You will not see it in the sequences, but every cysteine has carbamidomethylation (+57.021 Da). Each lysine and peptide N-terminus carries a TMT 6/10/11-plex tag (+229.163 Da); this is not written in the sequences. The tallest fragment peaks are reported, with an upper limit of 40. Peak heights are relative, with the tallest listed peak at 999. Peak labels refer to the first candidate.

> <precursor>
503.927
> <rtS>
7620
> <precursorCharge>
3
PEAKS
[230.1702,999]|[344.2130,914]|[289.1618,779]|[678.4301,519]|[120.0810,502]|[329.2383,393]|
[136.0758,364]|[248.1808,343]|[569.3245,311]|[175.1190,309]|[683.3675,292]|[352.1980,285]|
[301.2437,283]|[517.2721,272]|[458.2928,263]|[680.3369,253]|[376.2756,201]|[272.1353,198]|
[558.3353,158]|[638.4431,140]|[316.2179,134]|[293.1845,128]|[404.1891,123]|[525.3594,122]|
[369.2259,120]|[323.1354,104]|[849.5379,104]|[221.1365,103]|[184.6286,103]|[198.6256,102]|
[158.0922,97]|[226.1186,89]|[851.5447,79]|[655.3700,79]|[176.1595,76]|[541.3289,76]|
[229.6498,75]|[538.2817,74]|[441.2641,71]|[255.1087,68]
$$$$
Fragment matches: 120.08 immonium F, 136.08 immonium Y, 158.09 y1-NH3, 175.12 y1, 226.12 internal PQ, 230.17 tag ion, 272.14 y2-NH3, 289.16 y2, 316.22 a1, 344.21 b1, 404.19 y3, 441.26 b2, 517.27 y4, 541.33 a3, 569.32 b3, 655.37 a4, 680.34 y5, 683.37 b4
Proposed sequence: NPQNFYLDNR, near certain
Molecular formula: C64[13C]4H101N18[15N]O20; Share of listed intensity explained: 60%; Bonds covered: 9 of 9; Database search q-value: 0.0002; Organism: Homo sapiens; Observed mass: 1508.759 Da; Order not shown by the fragments: none
Looks chimeric with: VPVIPPR/2 at m/z 503.83, with 369.23 y3, 525.36 b3, 638.44 b4, 678.43 y6

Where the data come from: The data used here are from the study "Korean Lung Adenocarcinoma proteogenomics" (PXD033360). In terms of species, the sample is from Homo sapiens. The protease used was trypsin. The spectra come from Q Exactive, and fragmentation was by HCD.